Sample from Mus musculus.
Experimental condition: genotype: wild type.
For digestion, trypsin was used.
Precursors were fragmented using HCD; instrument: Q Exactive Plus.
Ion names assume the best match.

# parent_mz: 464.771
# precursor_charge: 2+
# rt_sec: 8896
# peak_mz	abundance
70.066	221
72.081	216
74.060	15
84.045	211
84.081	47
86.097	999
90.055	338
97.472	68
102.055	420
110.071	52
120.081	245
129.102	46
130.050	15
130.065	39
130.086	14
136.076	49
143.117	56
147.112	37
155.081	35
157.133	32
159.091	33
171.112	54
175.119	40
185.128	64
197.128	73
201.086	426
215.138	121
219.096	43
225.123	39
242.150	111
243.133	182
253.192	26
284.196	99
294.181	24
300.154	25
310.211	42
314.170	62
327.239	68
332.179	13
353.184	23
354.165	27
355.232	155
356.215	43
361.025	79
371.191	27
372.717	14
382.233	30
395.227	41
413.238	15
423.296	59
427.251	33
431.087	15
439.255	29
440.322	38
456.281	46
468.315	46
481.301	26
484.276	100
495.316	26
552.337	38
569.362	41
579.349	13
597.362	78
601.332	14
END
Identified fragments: y1 = 90.055 | y2 = 219.096 | y3 = 332.179 | b2 = 171.112 | b3 = 284.196 | b4 = 355.232 | b5 = 468.315 | b6 = 597.362 | y2-H2O = 201.086 | y3-H2O = 314.170 | b6-H2O = 579.349 | a2 = 143.117 | a4 = 327.239 | a5 = 440.322 | a6 = 569.362 | int. LA-CO = 157.133 | int. LA = 185.128 | int. LE-CO = 215.138 | int. LE-H2O = 225.123 | int. GLA = 242.150 | int. LE = 243.133 | int. LEL = 356.215 | int. LALE = 427.251 | E-H2O immonium = 84.045 | L/I immonium = 86.097 | E immonium = 102.055
Proposed peptide: LGLALELEA
How sure: 99%
Modified residues: none; Elemental formula: C42H73N9O14; Bonds covered: 7 of 8; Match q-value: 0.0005; From protein: Non-selective voltage-gated ion channel VDAC2 (Vdac2, Q60930); Neutral mass: 927.527 Da; Order not shown by the fragments: L1-G2